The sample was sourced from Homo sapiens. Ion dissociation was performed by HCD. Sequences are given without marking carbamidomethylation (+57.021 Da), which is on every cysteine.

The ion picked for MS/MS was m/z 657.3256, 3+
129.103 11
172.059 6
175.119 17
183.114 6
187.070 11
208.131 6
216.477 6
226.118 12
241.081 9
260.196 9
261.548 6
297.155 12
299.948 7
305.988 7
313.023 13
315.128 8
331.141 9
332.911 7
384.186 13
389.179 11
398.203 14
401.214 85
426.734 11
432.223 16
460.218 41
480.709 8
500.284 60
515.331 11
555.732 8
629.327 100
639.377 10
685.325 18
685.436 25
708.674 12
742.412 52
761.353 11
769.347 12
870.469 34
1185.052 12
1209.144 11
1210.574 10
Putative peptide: APQYPAGTQGEQLEVPER (confidence 99%)
Molecular formula: C85H132N24O30 | Theoretical neutral mass: 1968.9541 Da | Bonds covered: 9 of 17 | Protein: SPRY domain-containing SOCS box protein 2 (SPSB2, Q99619) | Location: 149-166 | Species: Homo sapiens | Residues whose order the peaks leave open: A1-Q3, P5-G7, T8-E11, P16-E17
Peak labels:
129.103 11 ?
172.059 6 ?
175.119 17 y_1
183.114 6 ?
187.070 11 int(GE)
208.131 6 ?
216.477 6 ?
226.118 12 int(PQ)
241.081 9 ?
260.196 9 ?
261.548 6 ?
297.155 12 b_3
299.948 7 ?
305.988 7 ?
313.023 13 ?
315.128 8 int(QGE)
331.141 9 ?
332.911 7 ?
384.186 13 y_3-17
389.179 11 int(PQY)
398.203 14 ?
401.214 85 y_3
426.734 11 y_7-18^2
432.223 16 a_4
460.218 41 b_4
480.709 8 ?
500.284 60 y_4
515.331 11 ?
555.732 8 ?
629.327 100 y_5
639.377 10 ?
685.325 18 b_7
685.436 25 ?
708.674 12 ?
742.412 52 y_6
761.353 11 ?
769.347 12 b_8-17
870.469 34 y_7
1185.052 12 ?
1209.144 11 ?
1210.574 10 ?